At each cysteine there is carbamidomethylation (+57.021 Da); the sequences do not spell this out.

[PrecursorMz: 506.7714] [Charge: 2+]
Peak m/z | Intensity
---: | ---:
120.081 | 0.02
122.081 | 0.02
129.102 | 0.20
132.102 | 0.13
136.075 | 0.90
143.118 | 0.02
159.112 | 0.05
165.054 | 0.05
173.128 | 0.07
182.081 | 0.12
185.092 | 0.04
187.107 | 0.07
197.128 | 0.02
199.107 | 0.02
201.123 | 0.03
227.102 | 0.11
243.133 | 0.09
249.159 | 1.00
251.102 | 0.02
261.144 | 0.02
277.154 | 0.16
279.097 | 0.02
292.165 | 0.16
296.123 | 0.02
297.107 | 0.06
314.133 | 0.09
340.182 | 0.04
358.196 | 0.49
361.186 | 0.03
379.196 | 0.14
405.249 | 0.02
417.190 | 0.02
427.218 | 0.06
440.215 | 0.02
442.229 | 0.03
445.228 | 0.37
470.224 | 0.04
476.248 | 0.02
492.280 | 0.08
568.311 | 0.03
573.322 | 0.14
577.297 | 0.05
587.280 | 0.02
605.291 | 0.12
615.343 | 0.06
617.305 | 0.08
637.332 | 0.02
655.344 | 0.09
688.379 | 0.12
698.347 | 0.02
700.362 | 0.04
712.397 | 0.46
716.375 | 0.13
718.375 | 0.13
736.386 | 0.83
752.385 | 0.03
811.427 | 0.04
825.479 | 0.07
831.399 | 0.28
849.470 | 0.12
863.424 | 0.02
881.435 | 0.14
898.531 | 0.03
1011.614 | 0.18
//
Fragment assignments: y1+ 132.102 | y2+ 261.144 | y3+ 358.196 | y4+ 445.228 | y5+ 573.322 | y6+ 736.386 | y7+ 849.470 | b2+ 277.154 | b3+ 440.215 | b4+ 568.311 | b5+ 655.344 | b7+ 881.435 | y2-H2O+ 243.133 | y3-H2O+ 340.182 | y4-H2O+ 427.218 | y6-H2O+ 718.375 | b5-H2O+ 637.332 | b7-H2O+ 863.424 | a2+ 249.159 | internal SP 185.092 | internal PE-CO 199.107 | internal PE 227.102 | internal YK 292.165 | internal SPE-H2O 296.123 | internal SPE 314.133 | internal YKS-H2O 361.186 | internal YKS 379.196 | internal IYK 405.249 | internal KSPE 442.229 | internal YKSP 476.248 | internal IYKS 492.280 | Y immonium 136.075
Putative peptide: YIYKSPEL (99%)
Mods: none | Monoisotopic mass: 1011.5277 Da | Precursor error: +0.5 ppm | Intensity explained: 68% | Bond coverage: 7 of 7

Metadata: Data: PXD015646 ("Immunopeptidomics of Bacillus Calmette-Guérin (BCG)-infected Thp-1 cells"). Conditions of this sample: organism: Homo sapiens infected with Mycobacterium bovis BCG; strain: THP-1; material: macrophage-like cells (PMA-differentiated); treatment: infection with BCG-GFP; extract: HLA class I-bound peptides (W6/32 immunoprecipitation); fraction: pooled odd HPLC fractions. Peptides analyzed as is, no protease digest. Data acquired on Orbitrap Fusion Lumos.